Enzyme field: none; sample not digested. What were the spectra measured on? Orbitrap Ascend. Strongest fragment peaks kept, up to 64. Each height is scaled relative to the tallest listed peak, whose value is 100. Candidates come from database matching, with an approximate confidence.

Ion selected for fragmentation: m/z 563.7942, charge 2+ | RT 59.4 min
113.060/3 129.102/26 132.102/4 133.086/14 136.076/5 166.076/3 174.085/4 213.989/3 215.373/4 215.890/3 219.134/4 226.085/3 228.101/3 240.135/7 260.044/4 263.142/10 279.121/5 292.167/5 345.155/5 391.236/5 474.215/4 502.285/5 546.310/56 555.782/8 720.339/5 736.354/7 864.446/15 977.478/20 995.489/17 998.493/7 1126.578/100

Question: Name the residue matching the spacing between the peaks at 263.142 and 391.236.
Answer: It works out to 128.094, which fits lysine (K) (residue mass 128.095).

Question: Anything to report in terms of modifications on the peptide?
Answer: No, there is none to report.

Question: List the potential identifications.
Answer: KESEVYKML (prob. 99%)

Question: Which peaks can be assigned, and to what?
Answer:
ion	m/z
y(1)+	132.102
immonium Y	136.076
b(2)-H2O+	240.135
y(2)+	263.142
y(3)+	391.236
b(4)+	474.215
b(6)+	736.354
b(7)+	864.446
b(8)-H2O+	977.478
b(8)+	995.489
y(8)+	998.493
precursor+	1126.578

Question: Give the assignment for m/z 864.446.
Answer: It is b(7)+ at m/z 864.446: the first 7 residues (KESEVYK), charge 1+.

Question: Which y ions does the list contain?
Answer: y1, y2, y3 and y8.